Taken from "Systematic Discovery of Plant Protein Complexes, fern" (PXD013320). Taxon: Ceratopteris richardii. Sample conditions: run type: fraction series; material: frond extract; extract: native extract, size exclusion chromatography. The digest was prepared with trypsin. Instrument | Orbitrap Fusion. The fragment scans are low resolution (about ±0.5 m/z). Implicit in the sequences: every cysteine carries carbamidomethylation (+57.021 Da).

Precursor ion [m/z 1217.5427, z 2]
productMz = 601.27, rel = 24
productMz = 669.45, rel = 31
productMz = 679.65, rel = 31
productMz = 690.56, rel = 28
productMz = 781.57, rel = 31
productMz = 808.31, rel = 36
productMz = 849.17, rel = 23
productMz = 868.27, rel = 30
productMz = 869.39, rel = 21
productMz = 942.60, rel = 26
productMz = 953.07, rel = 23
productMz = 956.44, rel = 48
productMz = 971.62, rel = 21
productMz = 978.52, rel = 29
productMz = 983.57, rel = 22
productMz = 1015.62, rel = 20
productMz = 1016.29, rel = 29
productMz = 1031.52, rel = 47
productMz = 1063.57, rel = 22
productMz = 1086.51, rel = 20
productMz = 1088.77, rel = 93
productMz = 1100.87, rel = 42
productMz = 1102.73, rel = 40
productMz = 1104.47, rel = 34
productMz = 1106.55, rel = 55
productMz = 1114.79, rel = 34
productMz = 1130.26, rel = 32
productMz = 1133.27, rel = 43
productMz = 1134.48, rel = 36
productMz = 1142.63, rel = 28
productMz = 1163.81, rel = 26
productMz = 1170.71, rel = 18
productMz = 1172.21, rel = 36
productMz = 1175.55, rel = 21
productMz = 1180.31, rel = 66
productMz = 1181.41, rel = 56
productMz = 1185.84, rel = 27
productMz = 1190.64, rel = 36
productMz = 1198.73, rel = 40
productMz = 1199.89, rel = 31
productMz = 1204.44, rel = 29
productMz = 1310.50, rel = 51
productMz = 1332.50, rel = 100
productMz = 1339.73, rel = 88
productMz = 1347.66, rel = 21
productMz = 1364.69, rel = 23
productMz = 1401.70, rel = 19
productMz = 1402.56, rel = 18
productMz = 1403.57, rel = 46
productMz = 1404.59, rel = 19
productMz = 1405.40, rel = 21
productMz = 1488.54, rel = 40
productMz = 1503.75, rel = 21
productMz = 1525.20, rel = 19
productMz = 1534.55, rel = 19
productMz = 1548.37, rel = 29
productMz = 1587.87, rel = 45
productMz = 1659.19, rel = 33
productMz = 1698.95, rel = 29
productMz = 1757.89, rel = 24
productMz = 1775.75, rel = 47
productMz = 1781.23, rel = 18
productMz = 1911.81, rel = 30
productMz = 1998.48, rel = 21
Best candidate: GIDEIMTSLAAEDGYDWQEYK (90%)
Explained intensity: 25%; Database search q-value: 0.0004; Organism: Ceratopteris richardii; Observed mass: 2433.071 Da
Fragment matches:
y6	868.27
y6 13C	869.39
b9-18	942.60
y7 or b10	1031.52
y8	1088.77
b11	1102.73
y10	1332.50
y11	1403.57
y11 13C	1404.59
y13	1587.87
y15-18	1757.89
y15	1775.75